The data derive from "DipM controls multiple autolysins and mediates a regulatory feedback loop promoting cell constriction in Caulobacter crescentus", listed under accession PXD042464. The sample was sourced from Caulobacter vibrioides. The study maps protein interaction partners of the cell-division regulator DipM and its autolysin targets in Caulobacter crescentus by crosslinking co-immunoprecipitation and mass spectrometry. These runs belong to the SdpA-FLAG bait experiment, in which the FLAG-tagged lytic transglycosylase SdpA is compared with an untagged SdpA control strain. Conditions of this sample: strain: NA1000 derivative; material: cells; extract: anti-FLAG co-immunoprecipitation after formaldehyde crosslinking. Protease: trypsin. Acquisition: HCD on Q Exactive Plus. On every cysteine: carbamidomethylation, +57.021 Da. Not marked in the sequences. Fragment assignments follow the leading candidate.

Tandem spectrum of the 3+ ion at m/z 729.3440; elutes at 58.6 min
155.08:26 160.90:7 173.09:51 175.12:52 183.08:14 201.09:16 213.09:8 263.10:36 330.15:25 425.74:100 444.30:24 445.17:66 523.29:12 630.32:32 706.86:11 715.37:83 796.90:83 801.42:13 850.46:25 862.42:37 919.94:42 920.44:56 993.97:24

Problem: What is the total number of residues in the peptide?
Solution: Residues: 18.

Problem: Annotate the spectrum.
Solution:
y1 +R	175.12
y3 +LR	444.30
y7	850.46
y7(2+)	425.74
y10(2+) +FFD	630.32
y12(2+) +GI	715.37
y13(2+) +Y	796.90
y14(2+) +M	862.42
y15(2+) +D	919.94
b2 +EA	201.09
y12-17(2+)	706.86
b2-18	183.08
b3-18	330.15
b4-18	445.17
a2	173.09
int. PD	213.09
int. FD	263.10
y15(2+) M+1	920.44

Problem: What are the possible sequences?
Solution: EAFDMYGIFFDGHPDLRR 0.99

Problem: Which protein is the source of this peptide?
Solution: NADH-quinone oxidoreductase subunit C (nuoC, Q9A6X2), residues 114 to 131.

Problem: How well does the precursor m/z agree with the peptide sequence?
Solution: Expected m/z 729.3423; deviation +2.3 ppm.

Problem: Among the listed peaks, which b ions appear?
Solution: b2.

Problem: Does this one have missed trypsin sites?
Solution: Count: 1. Location: after R17.